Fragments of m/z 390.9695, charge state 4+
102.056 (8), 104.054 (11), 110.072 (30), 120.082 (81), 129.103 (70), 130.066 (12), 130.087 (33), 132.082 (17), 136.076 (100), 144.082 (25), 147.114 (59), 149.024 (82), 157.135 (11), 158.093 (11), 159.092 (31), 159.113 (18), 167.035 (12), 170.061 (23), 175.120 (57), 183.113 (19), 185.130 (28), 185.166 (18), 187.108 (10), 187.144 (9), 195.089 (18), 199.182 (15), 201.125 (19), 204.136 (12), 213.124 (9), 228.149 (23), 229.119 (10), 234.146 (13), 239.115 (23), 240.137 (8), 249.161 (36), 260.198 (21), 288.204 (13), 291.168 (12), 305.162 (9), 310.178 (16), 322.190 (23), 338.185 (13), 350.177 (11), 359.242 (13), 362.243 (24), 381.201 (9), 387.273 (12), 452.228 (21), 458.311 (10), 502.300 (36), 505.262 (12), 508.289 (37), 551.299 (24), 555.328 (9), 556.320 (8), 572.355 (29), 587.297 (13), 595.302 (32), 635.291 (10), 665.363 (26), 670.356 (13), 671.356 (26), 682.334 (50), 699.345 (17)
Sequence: THVNVVVIGHVDSGK
Estimated probability: 0.99
Elemental formula: C68H113N21O21
Theoretical neutral mass: 1559.8420 Da
Share of listed intensity explained: 25%
Backbone bonds with an ion: 9 of 14
Protein match: Elongation factor 1-alpha 1 (TEF1, P0CY35)
Protein positions: 6-20
Organism: Candida albicans
Peak assignments:
147.114 y1+ +K
204.136 y2+ +G
291.168 y3+ +S
505.262 y5+ +VD
699.345 y7+ +GH
350.177 y7++
555.328 y11++
239.115 b2+ +TH
338.185 b3+ +V
452.228 b4+ +N
551.299 b5+ +V
129.103 y1-H2O+
130.087 y1-NH3+
187.108 y2-NH3+
195.089 y4-NH3++
110.072 imm. H

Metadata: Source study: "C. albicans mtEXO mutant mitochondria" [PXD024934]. Sample: Candida albicans. Conditions of this sample: material: isolated mitochondria; extract: FASP trypsin digest. The sample was digested using trypsin. Instrument used: LTQ Orbitrap Elite. Fragmentation used: HCD.